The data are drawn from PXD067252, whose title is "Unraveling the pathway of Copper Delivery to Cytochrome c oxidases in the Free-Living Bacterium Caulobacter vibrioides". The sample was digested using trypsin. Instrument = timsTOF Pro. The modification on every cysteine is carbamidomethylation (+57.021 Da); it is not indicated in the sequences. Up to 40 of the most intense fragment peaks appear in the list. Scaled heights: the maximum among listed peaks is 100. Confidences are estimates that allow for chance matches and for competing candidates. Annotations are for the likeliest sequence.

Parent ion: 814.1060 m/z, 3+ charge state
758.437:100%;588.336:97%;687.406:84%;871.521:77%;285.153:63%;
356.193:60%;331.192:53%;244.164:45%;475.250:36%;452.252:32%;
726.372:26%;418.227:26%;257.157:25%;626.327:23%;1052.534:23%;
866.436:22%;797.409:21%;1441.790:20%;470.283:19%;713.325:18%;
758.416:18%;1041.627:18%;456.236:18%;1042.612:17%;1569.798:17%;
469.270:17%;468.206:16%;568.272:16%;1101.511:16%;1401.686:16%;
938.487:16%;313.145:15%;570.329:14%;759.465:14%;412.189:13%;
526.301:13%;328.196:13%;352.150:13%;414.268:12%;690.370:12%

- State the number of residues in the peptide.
  It has 28 residues.

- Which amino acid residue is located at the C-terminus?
  Residue: lysine (K).

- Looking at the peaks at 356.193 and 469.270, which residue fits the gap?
  The distance between the peaks is 113.077, which fits the residue mass of leucine or isoleucine (L/I), 113.084.

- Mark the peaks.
  y2+ (244.164) | y3+ (331.192) | y4+ (418.227) | y5+ (475.250) | y6+ (588.336) | y7+ (687.406) | y8+ (758.437) | y9+ (871.521) | y11+ (1041.627) | y17+ (1441.790) | b3+ (285.153) | b4+ (356.193) | b5+ (469.270) | b8+ (726.372) | b9+ (797.409) | b19+ (1569.798) | y6-H2O+ (570.329) | b5-NH3+ (452.252) | b12-H2O+ (1052.534) | a3+ (257.157) | a4+ (328.196)

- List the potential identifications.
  {"GNLAIEGAATTAGGGGTGLLAVLGSSPK": "almost certain, 99%"}

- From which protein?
  Translocation and assembly module TamB C-terminal domain-containing protein (CCNA_01676, A0A0H3C8I6), residues 402 to 429.

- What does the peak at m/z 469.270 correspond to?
  The ion observed at m/z 469.270 is b5+. It represents the first 5 residues (GNLAI), charge 1+.

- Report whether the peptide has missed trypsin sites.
  None.

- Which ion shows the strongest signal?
  m/z 758.437, ion y8+, the last 8 residues (AVLGSSPK), charge 1+.